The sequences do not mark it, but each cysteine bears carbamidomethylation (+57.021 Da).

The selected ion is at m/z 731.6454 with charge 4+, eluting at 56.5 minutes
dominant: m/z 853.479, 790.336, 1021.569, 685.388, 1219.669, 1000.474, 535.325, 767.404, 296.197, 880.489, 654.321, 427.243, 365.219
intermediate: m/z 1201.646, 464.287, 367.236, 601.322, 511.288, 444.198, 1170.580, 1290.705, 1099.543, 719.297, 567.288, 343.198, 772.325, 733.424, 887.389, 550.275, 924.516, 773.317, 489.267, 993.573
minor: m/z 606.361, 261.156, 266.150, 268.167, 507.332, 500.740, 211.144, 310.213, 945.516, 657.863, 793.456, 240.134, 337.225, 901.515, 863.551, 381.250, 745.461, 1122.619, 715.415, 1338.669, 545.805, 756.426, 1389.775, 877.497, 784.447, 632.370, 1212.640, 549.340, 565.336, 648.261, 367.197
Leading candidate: FGQDEAAAPIVAPAPVVAPTPAPAPVVENK, 99%
Mods: none
Formula: C134H211N33O40
Mass error: +1.2 ppm
Matched intensity: 74%
Protein: Outer membrane protein A (ompA, A0A6L9JDQ2)
Position in protein: 203-232
Precursor neutral mass: 2922.552 Da
Order taken from the database: F1-A6, P13-A14, P15-V16, P25-V26, V27-E28, N29-K30
Peaks accounted for:
ion	m/z
y2 +NK	261.16
y4 +VE	489.27
y6 +PV	685.39
y6++	343.20
y7 +A	756.43
y8 +P	853.48
y8++	427.24
y9 +A	924.52
y10 +P	1021.57
y10++	511.29
y11 +T	1122.62
y12 +P	1219.67
y13 +A	1290.71
y14 +V	1389.78
y16++ +PV	793.46
y18++ +PA	877.50
b6	648.26
b7 +A	719.30
b8 +A	790.34
b9 +P	887.39
b10 +I	1000.47
b11 +V	1099.54
b12 +A	1170.58
b14 +PA	1338.67
y16-H2O++	784.45
b8-H2O	772.33
b8-NH3	773.32
int(PI)	211.14
int(AAP)	240.13
int(PAP)	266.15
int(VAP)	268.17
int(PVV)	296.20
int(PIV)	310.21
int(PAPV)	365.22
int(APTP)	367.20
int(APVV)	367.24
int(APIV)	381.25
int(PAPVV)	464.29
int(PAPVVA)	535.33
int(PIVAPA)	549.34
int(PVVAPT)	565.34

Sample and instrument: Taxonomy: Photorhabdus laumondii. Protein digestion was performed with trypsin. MS used: Q Exactive.